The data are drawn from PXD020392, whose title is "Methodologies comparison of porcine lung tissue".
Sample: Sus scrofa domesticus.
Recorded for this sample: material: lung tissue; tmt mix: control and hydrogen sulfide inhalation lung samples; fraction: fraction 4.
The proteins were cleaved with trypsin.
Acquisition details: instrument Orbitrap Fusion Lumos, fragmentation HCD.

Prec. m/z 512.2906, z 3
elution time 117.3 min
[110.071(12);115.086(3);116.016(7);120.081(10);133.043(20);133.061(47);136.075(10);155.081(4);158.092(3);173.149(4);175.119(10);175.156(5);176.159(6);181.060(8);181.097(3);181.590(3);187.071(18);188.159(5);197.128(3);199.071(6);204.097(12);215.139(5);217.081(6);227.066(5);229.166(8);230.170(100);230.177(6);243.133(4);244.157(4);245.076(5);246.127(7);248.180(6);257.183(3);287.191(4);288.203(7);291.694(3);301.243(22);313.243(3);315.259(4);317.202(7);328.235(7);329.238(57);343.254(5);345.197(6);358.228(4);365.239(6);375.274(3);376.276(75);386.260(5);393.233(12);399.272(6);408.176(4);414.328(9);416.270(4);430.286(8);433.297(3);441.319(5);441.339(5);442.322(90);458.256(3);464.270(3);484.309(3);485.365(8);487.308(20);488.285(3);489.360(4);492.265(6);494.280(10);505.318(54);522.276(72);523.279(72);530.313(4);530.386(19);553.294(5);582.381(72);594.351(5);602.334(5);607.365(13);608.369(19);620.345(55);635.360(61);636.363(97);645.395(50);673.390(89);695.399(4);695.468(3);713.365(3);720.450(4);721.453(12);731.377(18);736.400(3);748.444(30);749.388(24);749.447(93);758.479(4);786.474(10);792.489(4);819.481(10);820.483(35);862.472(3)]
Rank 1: (+229.16)-VIAC(+57.02)LEDEK(+229.16) - secure, 99%
PTMs: a TMT 6/10/11-plex tag on the N-terminus, carbamidomethylation on C4 and a TMT 6/10/11-plex tag on K9; Monoisotopic mass: 1533.8478 Da; Error: +1.4 ppm; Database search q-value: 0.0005
Peak identities:
imm C(cam): 133.043
whole tag: 230.170
y2-H2O^2+: 244.157
a1: 301.243
b1: 329.238
y1: 376.276
a2: 414.328
b2: 442.322
a3: 485.365
y2-H2O: 487.308
y2: 505.318
y3-H2O: 602.334
y3: 620.345
a4: 645.395
b4: 673.390
y4-H2O: 731.377
y4: 749.388
a5: 758.479
b5: 786.474
y5: 862.472